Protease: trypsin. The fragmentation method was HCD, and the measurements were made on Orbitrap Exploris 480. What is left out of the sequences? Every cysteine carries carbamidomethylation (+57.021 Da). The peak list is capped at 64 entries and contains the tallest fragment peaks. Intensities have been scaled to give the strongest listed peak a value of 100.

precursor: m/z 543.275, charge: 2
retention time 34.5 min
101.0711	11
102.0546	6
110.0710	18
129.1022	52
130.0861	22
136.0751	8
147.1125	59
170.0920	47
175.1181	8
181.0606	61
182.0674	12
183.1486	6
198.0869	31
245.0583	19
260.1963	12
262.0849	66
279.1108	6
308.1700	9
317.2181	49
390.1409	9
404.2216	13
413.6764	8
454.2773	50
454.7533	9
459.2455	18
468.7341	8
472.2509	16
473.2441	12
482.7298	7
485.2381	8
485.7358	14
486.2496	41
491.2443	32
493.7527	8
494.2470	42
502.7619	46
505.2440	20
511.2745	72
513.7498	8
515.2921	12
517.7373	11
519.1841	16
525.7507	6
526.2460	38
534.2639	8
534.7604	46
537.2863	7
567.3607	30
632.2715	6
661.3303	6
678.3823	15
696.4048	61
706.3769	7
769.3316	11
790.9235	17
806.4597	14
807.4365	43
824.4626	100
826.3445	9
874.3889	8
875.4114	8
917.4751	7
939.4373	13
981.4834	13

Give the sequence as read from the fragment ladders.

The precursor sits at m/z 543.275 with charge 2+, so the neutral mass is 1084.535 Da.

y series | from C-terminus | start H2O + H+ (19.018):
y1 147.1125: +128.0947 = K
y2 260.1963: +113.0838 = L/I
y3 317.2181: +57.0218 = G
y4 454.2773: +137.0592 = H
y5 567.3607: +113.0834 = L/I
y6 696.4048: +129.0441 = E
y7 824.4626: +128.0578 = Q
Intact peptide (MH+) less the final y ion: 261.08 = a gap that fits C(+57.02) + T, or M(+15.99) + N (order open)

Start at 1.007 (a proton) and follow the b series from the N-terminus:
b2 262.0849: +261.0776 = a gap that fits C(+57.02) + T, or M(+15.99) + N (order open)
b3 390.1409: +128.0560 = Q
b4 519.1841: +129.0432 = E
b5 632.2715: +113.0874 = L/I
b6 769.3316: +137.0601 = H
b7 826.3445: +57.0129 = G
b8 939.4373: +113.0928 = L/I
Going from the last b ion to the whole peptide (MH+ minus water): 128.09 = K

So far the sequence reads {261.0776}QELHGLK, with masses in place of the unread parts. Leu and Ile weigh the same, so both are written L.

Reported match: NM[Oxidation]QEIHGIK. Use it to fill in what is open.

NM[Oxidation] accounts for the 261.0776 gap (calc. 261.078).
Calculated mass 1084.534 Da; observed 1084.535 Da.

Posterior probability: 99%
Fragment annotation: [(101.0711, "Imm-Q"), (102.0546, "Imm-E"), (110.0710, "Imm-H"), (129.1022, "y1-H2O"), (130.0861, "y1-NH3"), (147.1125, "y1"), (198.0869, "b2-CH4SO"), (245.0583, "b2-NH3"), (260.1963, "y2"), (262.0849, "b2"), (308.1700, "int(IHG)"), (317.2181, "y3"), (390.1409, "b3"), (404.2216, "y7-NH3 2+"), (413.6764, "b7 2+"), (454.2773, "y4"), (486.2496, "y8 2+"), (511.2745, "prec-CH4SO 2+"), (519.1841, "b4"), (534.2639, "prec-H2O 2+"), (534.7604, "prec-NH3 2+"), (567.3607, "y5"), (632.2715, "b5"), (678.3823, "y6-H2O"), (696.4048, "y6"), (769.3316, "b6"), (806.4597, "y7-H2O"), (807.4365, "y7-NH3"), (824.4626, "y7"), (826.3445, "b7"), (939.4373, "b8")]